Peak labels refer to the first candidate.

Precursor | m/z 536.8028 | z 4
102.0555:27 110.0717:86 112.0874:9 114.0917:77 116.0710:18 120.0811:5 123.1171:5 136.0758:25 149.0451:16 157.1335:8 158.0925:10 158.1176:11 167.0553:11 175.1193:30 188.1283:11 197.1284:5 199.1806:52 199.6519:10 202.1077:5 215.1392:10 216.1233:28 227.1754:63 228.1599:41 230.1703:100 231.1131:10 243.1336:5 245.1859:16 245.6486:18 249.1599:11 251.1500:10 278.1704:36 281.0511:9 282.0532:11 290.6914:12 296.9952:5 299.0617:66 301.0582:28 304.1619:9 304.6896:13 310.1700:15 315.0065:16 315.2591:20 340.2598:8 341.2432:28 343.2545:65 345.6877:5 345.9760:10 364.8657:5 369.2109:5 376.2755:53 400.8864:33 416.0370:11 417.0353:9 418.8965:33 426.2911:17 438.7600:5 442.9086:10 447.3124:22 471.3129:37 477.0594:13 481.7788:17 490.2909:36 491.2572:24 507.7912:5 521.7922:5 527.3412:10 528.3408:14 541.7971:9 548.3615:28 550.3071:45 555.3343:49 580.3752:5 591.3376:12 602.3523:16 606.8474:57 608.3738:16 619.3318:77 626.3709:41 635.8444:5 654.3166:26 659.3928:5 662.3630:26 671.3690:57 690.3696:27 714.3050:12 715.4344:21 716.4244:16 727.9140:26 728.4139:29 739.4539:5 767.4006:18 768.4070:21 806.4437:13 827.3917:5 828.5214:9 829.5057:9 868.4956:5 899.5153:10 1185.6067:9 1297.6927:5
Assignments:
| m/z | ion |
|---|---|
| 102.0555 | immonium E |
| 110.0717 | immonium H |
| 112.0874 | immonium R-NH3 |
| 230.1703 | cleaved tag |
| 315.2591 | a1 |
| 343.2545 | b1 |
| 376.2755 | y1 |
| 426.2911 | b2-CH4SO |
| 447.3124 | y2 |
| 481.7788 | y6 2+ |
| 490.2909 | b2 |
| 541.7971 | y7-NH3 2+ |
| 548.3615 | y3 |
| 550.3071 | y7 2+ |
| 555.3343 | b3-CH4SO |
| 591.3376 | a3 |
| 606.8474 | y8 2+ |
| 619.3318 | b3 |
| 626.3709 | b4-CH4SO |
| 659.3928 | y4-H2O |
| 662.3630 | y9-H2O 2+ |
| 671.3690 | y9 2+ |
| 690.3696 | b4 |
| 727.9140 | y10 2+ |
| 728.4139 | y10 2+ M+1 |
| 739.4539 | b5-CH4SO |
| 806.4437 | y5 |
| 868.4956 | b6-CH4SO |
Proposed peptides: {"(tmt)-IM(ox)EAIELHREETAK(tmt)": 0.99}
Molecular formula: C87[13C]8H160N22[15N]2O29S; Monoisotopic mass: 2143.1713 Da; Mass error: +5.0 ppm; Explained intensity: 44%; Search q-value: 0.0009; Protein match: WD repeat-containing protein 3 (Wdr3, Q8BHB4); Species: Mus musculus; Precursor neutral mass: 2143.182 Da

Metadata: Organism: Mus musculus. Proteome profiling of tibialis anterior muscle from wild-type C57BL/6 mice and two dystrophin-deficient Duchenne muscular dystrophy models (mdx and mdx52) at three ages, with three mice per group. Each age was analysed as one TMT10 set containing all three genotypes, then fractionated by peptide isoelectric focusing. Protease: trypsin. Fragmentation was carried out by HCD, with Q Exactive as the instrument.